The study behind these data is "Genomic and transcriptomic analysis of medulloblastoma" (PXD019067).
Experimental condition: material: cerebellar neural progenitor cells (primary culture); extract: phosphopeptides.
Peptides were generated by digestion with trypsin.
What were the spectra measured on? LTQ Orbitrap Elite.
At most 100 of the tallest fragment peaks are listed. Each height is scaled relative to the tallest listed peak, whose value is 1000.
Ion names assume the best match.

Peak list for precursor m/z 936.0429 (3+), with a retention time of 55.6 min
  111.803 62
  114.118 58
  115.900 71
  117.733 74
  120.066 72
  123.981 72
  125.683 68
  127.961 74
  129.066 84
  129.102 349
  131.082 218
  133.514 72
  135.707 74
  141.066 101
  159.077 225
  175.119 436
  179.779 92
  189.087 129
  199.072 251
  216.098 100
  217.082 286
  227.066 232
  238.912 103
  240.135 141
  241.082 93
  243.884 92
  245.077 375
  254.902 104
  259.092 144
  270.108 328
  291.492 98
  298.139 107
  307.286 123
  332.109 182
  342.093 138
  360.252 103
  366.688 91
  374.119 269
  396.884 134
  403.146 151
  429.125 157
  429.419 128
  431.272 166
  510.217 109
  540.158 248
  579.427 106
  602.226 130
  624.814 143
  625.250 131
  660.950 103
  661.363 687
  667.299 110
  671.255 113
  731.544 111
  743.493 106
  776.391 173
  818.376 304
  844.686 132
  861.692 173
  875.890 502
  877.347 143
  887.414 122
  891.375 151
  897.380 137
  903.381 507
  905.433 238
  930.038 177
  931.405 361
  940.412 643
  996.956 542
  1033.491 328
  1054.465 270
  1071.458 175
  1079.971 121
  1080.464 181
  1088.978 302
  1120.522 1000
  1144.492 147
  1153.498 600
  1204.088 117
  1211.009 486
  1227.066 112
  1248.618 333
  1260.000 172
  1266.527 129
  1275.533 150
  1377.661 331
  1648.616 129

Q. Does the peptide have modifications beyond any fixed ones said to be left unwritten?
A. Yes, report phosphorylation on S6.

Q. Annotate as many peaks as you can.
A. y1 +R at 175.119, y3 +QK at 431.272, y5 +TE at 661.363, y6 +D at 776.391, y7 +E at 905.433, y8 +Q at 1033.491, y9 +S at 1120.522, y10 +K at 1248.618, y10^2 at 624.814, y11 +E at 1377.661, y13^2 +EE at 818.376, y14^2 +D at 875.890, y15^2 +E at 940.412, y16^2 +L at 996.956, y17^2 +D at 1054.465, y20^2 +DES[Phospho] at 1260.000, b2 +AS at 159.077, b4 +ED at 403.146, y7-H2O at 887.414, y15-H2O^2 at 931.405, y18-H3PO4^2 at 1088.978, y19-H3PO4^2 at 1153.498, y20-H3PO4^2 at 1211.009, y21-H3PO4^2 at 1275.533, b2-H2O at 141.066, b3-H2O at 270.108, a2 at 131.082, p-H3PO4^3 at 903.381, p-H2O^3 at 930.038, internal SE-CO at 189.087, internal SE-H2O at 199.072, internal SQ at 216.098, internal SE at 217.082, internal ED-H2O at 227.066, internal EE-H2O at 241.082, internal ED at 245.077, internal EE at 259.092, internal SED at 332.109, internal EDE at 374.119

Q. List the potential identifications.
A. {"ASEDES[Phospho]DLEDEEEKSQEDTEQKR": "near certain"}

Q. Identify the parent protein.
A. DNA replication licensing factor MCM3 (Mcm3, P25206), residues 667 to 689.